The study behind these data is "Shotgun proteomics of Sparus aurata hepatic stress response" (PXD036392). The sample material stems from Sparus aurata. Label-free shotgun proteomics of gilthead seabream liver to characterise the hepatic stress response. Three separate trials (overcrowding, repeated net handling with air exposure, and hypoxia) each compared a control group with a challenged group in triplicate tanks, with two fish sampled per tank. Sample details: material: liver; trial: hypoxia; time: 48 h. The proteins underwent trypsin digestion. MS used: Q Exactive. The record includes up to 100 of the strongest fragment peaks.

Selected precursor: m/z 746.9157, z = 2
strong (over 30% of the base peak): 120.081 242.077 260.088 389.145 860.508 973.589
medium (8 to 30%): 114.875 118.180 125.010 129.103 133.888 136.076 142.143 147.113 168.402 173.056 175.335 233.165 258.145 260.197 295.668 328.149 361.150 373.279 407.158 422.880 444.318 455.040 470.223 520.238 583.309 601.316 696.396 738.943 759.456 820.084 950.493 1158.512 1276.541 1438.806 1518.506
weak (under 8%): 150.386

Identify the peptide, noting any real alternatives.
1) DGSFILTESVAILK | 0.99

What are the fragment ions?
mz,ion
120.081,Imm-F
260.088,b3
860.508,y8
242.077,b3-H2O
973.589,y9
389.145,b4-H2O
444.318,y4
260.197,y2
147.113,y1
258.145,int. SVA
759.456,y7
373.279,y3
173.056,b2
520.238,b5
129.103,y1-H2O
407.158,b4

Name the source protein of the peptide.
glutathione transferase (gstt1a, A0A671X715), residues 97 to 110.

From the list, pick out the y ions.
y1, y2, y3, y4, y7, y8 and y9.

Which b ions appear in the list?
b2, b3, b4 and b5.